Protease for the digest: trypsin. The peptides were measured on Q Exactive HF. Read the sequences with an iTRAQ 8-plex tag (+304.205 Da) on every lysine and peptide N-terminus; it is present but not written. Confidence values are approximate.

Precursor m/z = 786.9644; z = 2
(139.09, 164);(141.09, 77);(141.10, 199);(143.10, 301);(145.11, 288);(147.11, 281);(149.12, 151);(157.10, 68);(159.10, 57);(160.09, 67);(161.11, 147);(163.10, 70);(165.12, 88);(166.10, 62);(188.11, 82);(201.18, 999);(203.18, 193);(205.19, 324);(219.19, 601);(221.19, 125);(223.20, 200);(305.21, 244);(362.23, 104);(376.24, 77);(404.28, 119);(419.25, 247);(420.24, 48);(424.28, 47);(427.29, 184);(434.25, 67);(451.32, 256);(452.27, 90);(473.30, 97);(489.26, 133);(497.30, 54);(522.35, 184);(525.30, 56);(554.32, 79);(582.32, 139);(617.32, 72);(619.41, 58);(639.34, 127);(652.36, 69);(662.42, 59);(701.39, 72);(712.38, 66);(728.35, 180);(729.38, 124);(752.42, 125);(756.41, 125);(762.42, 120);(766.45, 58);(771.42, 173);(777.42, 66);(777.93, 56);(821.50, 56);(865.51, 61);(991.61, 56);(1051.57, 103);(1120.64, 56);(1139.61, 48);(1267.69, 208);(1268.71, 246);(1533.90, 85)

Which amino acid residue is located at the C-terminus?
K (lysine).

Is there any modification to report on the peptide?
No modifications to list.

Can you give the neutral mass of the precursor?
1571.914 Da, which is the difference m/z − 1.00728 multiplied by 2.

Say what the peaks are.
451.32 y(1), 522.35 y(2), 821.50 y(5), 991.61 y(7), 419.25 b(1), 582.32 b(2), 639.34 b(3), 752.42 b(4), 865.51 b(5), 1051.57 b(7), 554.32 a(2), 305.21 cleaved tag

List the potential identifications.
NYGILADAK 0.99

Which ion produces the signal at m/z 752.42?
m/z 752.42 is assigned as b(4), that is, the first 4 residues (NYGI), charge 1+.